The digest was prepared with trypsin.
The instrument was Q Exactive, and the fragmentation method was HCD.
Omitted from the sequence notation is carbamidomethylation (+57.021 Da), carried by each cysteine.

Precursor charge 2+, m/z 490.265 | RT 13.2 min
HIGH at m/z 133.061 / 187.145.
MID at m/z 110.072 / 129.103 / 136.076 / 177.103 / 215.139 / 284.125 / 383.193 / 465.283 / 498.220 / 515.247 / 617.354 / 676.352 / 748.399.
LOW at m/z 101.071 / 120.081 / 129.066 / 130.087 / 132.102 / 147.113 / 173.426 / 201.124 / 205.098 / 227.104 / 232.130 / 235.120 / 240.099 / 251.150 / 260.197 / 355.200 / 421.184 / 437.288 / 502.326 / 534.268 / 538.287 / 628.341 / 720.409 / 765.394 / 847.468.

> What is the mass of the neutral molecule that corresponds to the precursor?
Evaluating 2 × (m/z − 1.00728) gives 978.515 Da.

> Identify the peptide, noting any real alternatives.
TIIHPGEVN [95%]

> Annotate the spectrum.
y1 +N 133.061
y2 +V 232.130
y5 +PGE 515.247
y7 +IH 765.394
b2 +TI 215.139
b4 +IH 465.283
b7 +PGE 748.399
b8 +V 847.468
y5-NH3 498.220
a2 187.145
a4 437.288
a7 720.409
internal HP 235.120
internal IH 251.150
internal PGE 284.125
internal PGEV 383.193
internal HPGE 421.184
H immonium 110.072

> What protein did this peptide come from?
WD-40 repeat-containing protein MSI4 (MSI4, O22607), residues 160 to 168; it is shared, with other genes numbering 5.

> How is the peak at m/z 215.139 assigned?
Peak m/z 215.139 -> b2: the first 2 residues (TI), charge 1+.

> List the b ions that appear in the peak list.
b2, b4, b7 and b8.

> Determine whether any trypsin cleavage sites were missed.
Zero.